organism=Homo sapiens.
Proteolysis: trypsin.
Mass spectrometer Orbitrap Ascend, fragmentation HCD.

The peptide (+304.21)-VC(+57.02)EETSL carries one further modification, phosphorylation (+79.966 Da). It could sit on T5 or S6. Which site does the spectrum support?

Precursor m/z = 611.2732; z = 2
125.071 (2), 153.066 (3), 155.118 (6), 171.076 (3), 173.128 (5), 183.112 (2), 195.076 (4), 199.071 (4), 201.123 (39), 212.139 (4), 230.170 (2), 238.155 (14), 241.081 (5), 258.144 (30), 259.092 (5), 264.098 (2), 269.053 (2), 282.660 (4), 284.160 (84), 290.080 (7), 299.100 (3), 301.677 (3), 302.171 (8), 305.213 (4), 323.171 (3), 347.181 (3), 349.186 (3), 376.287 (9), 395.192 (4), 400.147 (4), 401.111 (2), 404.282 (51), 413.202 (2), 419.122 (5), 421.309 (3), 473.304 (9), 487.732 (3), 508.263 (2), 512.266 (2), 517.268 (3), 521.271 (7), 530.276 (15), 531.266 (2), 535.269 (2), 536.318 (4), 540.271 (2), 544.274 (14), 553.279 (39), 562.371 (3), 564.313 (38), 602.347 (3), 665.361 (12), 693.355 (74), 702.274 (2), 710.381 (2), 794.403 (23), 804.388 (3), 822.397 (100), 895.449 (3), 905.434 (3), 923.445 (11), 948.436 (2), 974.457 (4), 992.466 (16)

A modification at S6 accounts for y2 at 299.100 and b5 at 923.445, whereas one at T5 does not. So it is S6: (+304.21)-VC(+57.02)EETS(+79.97)L.

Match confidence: very high, 99%
Peak labels: y2-H3PO4 201.123; EE-H2O internal 241.081; EE internal 259.092; TS(+79.97) internal 269.053; C(+57.02)E internal 290.080; y2 299.100; y3-H3PO4 302.171; whole tag 305.213; a1 376.287; y3 400.147; C(+57.02)EE-H2O internal 401.111; b1 404.282; C(+57.02)EE internal 419.122; a2 536.318; b2 564.313; a3 665.361; b3 693.355; a4 794.403; b4-H2O 804.388; b4 822.397; a5 895.449; b5-H2O 905.434; b5 923.445; b6-H3PO4 992.466